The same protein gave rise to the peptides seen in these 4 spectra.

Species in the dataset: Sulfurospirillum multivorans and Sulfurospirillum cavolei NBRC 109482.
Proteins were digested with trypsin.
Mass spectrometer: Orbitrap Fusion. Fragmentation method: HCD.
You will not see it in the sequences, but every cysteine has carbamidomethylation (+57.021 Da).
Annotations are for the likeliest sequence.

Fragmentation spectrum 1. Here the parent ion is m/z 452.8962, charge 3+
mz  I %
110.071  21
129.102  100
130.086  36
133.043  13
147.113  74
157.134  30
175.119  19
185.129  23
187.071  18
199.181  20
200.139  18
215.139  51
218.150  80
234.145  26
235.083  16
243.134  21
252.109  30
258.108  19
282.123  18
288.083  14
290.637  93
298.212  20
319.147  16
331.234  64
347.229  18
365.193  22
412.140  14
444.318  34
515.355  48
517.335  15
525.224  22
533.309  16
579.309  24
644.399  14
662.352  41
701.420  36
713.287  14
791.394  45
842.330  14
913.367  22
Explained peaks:
y1	147.113
y2	218.150
y3	331.234
y4	444.318
y5	515.355
y6	644.399
y7	701.420
b3	365.193
b4	525.224
b6	713.287
b7	842.330
b8	913.367
y1-H2O	129.102
y1-NH3	130.086
a2	200.139
int. AL-CO	157.134
int. AL	185.129
int. GE	187.071
int. NH	252.109
int. GEA	258.108
int. ALL	298.212
int. NHC	412.140
immonium H	110.071
immonium C(cam)	133.043
Candidates:
1. LNHCMGEALLAK 99%

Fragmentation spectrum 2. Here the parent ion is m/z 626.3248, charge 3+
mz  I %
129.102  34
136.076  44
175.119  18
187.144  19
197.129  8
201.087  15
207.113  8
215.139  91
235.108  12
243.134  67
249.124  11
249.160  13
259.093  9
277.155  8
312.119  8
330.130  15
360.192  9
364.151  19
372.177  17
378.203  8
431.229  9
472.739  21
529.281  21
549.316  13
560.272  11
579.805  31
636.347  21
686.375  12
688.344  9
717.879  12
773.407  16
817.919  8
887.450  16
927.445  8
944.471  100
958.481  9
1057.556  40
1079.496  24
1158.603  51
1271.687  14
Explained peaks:
y1	175.119
y4	549.316
y5	686.375
y6	773.407
y7	887.450
y8	944.471
y8^2	472.739
y9	1057.556
y9^2	529.281
y10	1158.603
y10^2	579.805
y11	1271.687
y11^2	636.347
y12^2	717.879
y14^2	817.919
b2	243.134
b3	372.177
y6-H2O^2	378.203
y8-NH3	927.445
a2	215.139
int. EA	201.087
int. AY-CO	207.113
int. AY	235.108
int. YL-CO	249.160
int. EE	259.093
int. YL	277.155
int. EEA-H2O	312.119
int. EEA	330.130
int. EAY	364.151
immonium Y	136.076
Candidates:
1. IEEAYLTIGNSHNFIR 99%

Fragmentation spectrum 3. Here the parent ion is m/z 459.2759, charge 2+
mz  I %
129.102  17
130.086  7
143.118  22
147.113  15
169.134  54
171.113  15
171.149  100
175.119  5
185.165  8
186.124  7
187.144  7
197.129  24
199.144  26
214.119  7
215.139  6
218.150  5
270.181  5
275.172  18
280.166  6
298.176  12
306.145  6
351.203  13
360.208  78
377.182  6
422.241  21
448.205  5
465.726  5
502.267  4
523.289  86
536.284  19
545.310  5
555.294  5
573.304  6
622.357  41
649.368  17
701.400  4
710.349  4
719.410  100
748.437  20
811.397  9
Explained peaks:
y1	147.113
y2	218.150
y3	275.172
y4	422.241
y5	523.289
y6	622.357
y7	719.410
y7^2	360.208
b2	199.144
y1-H2O	129.102
y1-NH3	130.086
y7-H2O	701.400
y7-H2O^2	351.203
a2	171.149
int. VP-CO	169.134
int. VP	197.129
int. PVT-H2O	280.166
int. PVT	298.176
int. TFG	306.145
int. TFGA	377.182
int. PVTFG	502.267
int. PVTFGA	573.304
Candidates:
1. VVPVTFGAK 99%

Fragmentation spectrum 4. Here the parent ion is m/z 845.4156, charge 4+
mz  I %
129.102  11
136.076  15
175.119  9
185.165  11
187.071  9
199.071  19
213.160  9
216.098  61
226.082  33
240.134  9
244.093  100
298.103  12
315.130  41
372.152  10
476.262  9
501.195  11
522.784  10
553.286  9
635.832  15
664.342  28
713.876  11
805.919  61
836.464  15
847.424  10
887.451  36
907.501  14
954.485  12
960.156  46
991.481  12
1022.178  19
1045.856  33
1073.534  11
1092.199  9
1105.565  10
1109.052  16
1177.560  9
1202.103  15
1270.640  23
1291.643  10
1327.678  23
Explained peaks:
y1	175.119
y7	836.464
y8	907.501
y9^2	522.784
y11^2	635.832
y12	1327.678
y12^2	664.342
y13^2	713.876
y15^2	805.919
y16^2	887.451
y20^2	1073.534
y21^2	1109.052
y23^2	1202.103
y24^3	847.424
y28^3	960.156
y30^3	1022.178
y31^3	1045.856
b2	244.093
b3	315.130
b4	372.152
b5	501.195
b2-H2O	226.082
b3-NH3	298.103
a2	216.098
int. GE	187.071
int. PAA	240.134
int. PAAVH	476.262
immonium Y	136.076
Candidates:
1. NEAGEPAAVHSVASGLDYPSVGPEHAYLNSIAR 99%

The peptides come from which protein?
Tryptophan synthase beta chain (trpB2, A0AA86APW8, Sulfurospirillum multivorans).

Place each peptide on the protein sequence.
IEEAYLTIGNSHNFIR (36-51), LNHCMGEALLAK (97-108), VVPVTFGAK (165-173), NEAGEPAAVHSVASGLDYPSVGPEHAYLNSIAR (297-329).

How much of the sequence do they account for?
70 of the 403 residues, or 17%.